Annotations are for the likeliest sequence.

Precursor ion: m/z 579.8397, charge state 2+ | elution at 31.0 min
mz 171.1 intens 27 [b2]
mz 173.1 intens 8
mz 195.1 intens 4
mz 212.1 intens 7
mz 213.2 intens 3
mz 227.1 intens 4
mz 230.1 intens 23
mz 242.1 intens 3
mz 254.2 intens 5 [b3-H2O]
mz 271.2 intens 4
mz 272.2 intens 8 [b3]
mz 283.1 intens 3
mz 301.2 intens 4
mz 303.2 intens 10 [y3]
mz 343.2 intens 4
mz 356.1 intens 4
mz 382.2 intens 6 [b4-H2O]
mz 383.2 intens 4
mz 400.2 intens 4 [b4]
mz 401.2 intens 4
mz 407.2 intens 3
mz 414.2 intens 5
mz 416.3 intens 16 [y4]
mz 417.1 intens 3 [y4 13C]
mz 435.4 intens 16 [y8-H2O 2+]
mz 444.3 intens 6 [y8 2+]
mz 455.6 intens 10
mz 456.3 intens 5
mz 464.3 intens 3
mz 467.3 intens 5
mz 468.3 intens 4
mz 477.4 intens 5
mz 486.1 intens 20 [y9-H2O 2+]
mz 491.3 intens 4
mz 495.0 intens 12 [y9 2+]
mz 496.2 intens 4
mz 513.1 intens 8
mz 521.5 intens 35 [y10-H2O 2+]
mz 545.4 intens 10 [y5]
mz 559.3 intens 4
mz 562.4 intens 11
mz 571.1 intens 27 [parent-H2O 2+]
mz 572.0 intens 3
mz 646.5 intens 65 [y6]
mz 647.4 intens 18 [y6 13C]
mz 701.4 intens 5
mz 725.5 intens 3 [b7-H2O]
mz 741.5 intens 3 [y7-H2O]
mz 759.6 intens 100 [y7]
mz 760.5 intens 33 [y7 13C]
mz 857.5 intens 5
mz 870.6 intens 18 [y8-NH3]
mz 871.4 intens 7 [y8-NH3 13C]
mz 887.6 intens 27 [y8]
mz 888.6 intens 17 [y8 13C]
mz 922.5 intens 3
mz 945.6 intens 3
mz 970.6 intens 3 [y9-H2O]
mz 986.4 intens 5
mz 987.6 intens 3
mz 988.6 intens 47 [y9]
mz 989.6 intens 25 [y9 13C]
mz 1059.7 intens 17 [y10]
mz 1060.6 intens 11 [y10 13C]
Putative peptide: VATQITELGVK [99%]
Mods: none | Chemical formula: C51H91N13O17 | Precursor error: -0.6 ppm

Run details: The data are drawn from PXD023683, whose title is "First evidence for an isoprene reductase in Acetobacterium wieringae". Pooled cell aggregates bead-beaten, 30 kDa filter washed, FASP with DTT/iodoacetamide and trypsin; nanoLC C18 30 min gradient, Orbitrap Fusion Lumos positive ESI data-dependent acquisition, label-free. Experimental condition: organism: enrichment culture (Acetobacterium wieringae and Comamonas sp.); material: cells; medium: H2/bicarbonate minimal medium; treatment: isoprene; time: 10 days. The enzyme used for digestion was trypsin. The instrument in this experiment was Orbitrap Fusion Lumos; ions were fragmented by HCD. MS2 resolution: low (0.5 m/z tolerance).